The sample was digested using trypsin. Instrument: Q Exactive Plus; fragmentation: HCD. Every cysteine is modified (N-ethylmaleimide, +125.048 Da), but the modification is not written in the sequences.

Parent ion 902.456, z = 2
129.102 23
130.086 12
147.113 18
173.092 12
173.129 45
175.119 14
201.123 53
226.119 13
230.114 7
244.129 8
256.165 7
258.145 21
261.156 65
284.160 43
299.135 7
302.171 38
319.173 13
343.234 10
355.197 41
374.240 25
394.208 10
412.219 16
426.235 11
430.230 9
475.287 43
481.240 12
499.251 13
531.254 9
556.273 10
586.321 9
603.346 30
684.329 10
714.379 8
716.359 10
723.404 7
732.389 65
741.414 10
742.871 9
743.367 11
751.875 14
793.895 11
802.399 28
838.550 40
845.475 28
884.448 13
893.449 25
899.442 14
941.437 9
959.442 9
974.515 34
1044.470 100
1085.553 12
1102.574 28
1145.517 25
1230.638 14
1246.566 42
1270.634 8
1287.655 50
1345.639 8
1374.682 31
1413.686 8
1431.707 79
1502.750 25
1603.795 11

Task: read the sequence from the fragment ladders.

Given a precursor m/z of 902.456 and a charge of 2+, the neutral mass equals 1802.897 Da.

For the y series, read from the C-terminus and start from water plus a proton (19.018):
y1 147.113: +128.095 = K
y2 261.156: +114.043 = N
y3 374.240: +113.084 = L/I
y4 475.287: +101.047 = T
y5 603.346: +128.059 = Q
y6 732.389: +129.043 = E
y7 845.475: +113.086 = L/I
y8 974.515: +129.040 = E
y9 1102.574: +128.059 = Q
y10 1230.638: +128.064 = Q
y11 1287.655: +57.017 = G
y12 1374.682: +87.027 = S
y13 1431.707: +57.025 = G
y14 1502.750: +71.043 = A
y15 1603.795: +101.045 = T
Last y -> MH+ (whole peptide): 200.11 = a gap that fits L/I + S, or T + V (order open)

The b ladder begins at 1.007 (a proton) and is read from the N-terminus:
b2 201.123: +200.116 = a gap that fits L/I + S, or T + V (order open)
b3 302.171: +101.048 = T
b(n) 430.230: +128.059 = a gap that fits Q, or A + G (order open)
b(n) 959.442: +529.212 = an unresolved gap

These singly charged ions give only part of the sequence: [200.116 Da]TAGSGQQELEQTLNK. Mass does not tell L from I, so L stands for either.

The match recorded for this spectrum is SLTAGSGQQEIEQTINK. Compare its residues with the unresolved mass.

SL accounts for the 200.116 gap (calc. 200.116).
The peptide's calculated mass is 1802.901 Da.

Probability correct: 0.99
Fragment matches: y1-18 129.10, y1-17 130.09, y1 147.11, int TA 173.09, a2 173.13, b2 201.12, int QT 230.11, y2-17 244.13, y2 261.16, b3-18 284.16, b3 302.17, b4-18 355.20, y3 374.24, b5-18 412.22, b5 430.23, y4 475.29, b6-18 499.25, b7-18 556.27, y5-17 586.32, y5 603.35, b8-18 684.33, y6-18 714.38, y13^2 716.36, y6 732.39, y14-18^2 742.87, y14-17^2 743.37, y14^2 751.88, y15^2 802.40, y7 845.48, parent-18^2 893.45, b10-18 941.44, b10 959.44, y8 974.52, y9-17 1085.55, y9 1102.57, y10 1230.64, y11-17 1270.63, y11 1287.66, y12 1374.68, y13-18 1413.69, y13 1431.71, y14 1502.75, y15 1603.80